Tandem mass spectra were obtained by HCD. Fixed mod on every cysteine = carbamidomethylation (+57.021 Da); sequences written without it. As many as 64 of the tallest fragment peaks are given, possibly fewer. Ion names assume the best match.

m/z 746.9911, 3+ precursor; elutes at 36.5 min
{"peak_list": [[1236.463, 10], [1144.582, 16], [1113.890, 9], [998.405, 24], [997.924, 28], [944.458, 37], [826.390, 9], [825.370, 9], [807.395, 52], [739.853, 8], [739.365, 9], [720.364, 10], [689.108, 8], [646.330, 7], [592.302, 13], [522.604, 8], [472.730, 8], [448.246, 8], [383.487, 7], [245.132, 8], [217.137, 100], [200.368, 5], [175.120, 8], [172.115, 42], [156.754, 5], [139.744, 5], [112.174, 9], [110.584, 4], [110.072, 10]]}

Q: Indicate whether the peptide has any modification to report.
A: No, none.

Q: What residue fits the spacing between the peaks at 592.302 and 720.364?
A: That is a gap of 128.062, so it matches glutamine (Q) (residue mass 128.059).

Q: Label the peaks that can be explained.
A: 110.072 = imm H | 175.120 = y1 | 217.137 = a2 | 245.132 = b2 | 448.246 = y4 | 472.730 = y9++ | 592.302 = y6 | 720.364 = y7 | 739.365 = y14++ | 807.395 = y8 | 825.370 = y16++ | 944.458 = y9 | 997.924 = y19++ | 1144.582 = y11

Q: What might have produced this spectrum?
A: MLDDDGDTTMSLHSQGSATTR
Confidence: 99%

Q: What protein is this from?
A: C-type lectin domain family 1 member A (CLEC1A, Q8NC01), residues 11 to 31.